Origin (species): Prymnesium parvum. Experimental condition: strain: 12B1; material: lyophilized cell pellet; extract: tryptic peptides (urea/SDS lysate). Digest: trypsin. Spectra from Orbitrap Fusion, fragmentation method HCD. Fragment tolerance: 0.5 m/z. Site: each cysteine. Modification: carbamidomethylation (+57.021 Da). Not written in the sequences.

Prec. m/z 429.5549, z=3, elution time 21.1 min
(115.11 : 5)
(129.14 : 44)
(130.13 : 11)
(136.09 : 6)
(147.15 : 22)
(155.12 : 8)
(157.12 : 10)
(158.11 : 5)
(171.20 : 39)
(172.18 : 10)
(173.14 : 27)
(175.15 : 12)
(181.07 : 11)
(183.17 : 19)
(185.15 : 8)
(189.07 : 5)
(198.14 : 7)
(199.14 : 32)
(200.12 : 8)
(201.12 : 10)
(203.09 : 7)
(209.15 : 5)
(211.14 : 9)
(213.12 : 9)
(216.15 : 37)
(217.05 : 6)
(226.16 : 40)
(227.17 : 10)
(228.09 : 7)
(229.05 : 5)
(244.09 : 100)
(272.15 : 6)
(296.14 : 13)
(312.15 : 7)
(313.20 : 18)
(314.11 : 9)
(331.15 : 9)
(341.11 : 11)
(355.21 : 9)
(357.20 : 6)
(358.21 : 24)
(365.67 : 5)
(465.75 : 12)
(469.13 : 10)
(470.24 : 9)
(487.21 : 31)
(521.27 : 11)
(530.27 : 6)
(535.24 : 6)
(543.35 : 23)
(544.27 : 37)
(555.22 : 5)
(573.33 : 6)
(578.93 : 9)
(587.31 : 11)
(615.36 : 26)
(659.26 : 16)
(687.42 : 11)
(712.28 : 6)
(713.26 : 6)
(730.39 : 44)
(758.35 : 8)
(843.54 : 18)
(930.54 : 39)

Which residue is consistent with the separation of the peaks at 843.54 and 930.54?
Gap 87.00: serine (S), residue mass 87.03.

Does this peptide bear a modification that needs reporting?
No, none.

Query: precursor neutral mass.
1285.643 Da = 3 × (m/z − 1.00728).

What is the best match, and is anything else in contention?
INESIDKENPK, near certain, 99%

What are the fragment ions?
- y1, 147.15
- y2, 244.09
- y3, 358.21
- y4, 487.21
- y5, 615.36
- y6, 730.39
- y6++, 365.67
- y7, 843.54
- y8, 930.54
- y9++, 530.27
- y10++, 587.31
- b3, 357.20
- y1-H2O, 129.14
- y2-H2O, 226.16
- y9-H2O++, 521.27
- b2-NH3, 211.14